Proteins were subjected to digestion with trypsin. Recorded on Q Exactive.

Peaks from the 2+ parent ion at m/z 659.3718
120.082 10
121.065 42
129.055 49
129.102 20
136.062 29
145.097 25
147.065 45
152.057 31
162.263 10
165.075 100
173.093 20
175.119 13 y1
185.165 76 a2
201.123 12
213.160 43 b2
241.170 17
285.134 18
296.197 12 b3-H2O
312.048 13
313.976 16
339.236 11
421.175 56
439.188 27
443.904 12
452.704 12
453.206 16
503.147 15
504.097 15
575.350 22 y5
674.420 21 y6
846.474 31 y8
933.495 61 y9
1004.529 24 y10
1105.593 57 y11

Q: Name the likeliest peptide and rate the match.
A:
  LVTASGDVITVSR (99%)